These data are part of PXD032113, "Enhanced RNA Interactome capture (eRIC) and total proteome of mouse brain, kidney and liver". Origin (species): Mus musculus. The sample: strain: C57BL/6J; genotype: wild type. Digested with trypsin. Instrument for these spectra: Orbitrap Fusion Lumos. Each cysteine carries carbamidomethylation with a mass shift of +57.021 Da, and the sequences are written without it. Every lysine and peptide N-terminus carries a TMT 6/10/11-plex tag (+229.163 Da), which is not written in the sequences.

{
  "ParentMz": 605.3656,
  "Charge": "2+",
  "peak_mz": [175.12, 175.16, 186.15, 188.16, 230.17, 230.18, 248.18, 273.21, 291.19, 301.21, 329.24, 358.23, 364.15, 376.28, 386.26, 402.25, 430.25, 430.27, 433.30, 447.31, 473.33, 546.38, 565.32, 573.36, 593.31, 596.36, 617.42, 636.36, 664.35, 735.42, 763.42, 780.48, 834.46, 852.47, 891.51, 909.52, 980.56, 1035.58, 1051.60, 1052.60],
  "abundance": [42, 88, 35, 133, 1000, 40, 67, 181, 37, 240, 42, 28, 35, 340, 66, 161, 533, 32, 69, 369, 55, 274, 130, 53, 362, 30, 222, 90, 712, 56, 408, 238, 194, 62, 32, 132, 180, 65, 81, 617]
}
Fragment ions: 376.28 (y1) | 447.31 (y2) | 546.38 (y3) | 617.42 (y4) | 780.48 (y5) | 909.52 (y6) | 301.21 (b1) | 430.25 (b2) | 593.31 (b3) | 664.35 (b4) | 763.42 (b5) | 834.46 (b6) | 891.51 (y6-H2O) | 273.21 (a1) | 402.25 (a2) | 565.32 (a3) | 636.36 (a4) | 735.42 (a5) | 596.36 (precursor-H2O++) | 364.15 (EYA internal) | 230.17 (intact tag)
Best hit: AEYAVAK
Match probability: 99%
Alternatives: none
Formula: C50[13C]8H94N10[15N]2O15 | Mass error: -0.3 ppm | Share of listed intensity explained: 76% | Backbone bonds with an ion: 6 of 6 | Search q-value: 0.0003 | Protein: Serine/threonine-protein kinase SMG1 (Smg1, Q8BKX6) | Location: 1515-1521 | Protein's organism: Mus musculus | Measured neutral mass: 1208.717 Da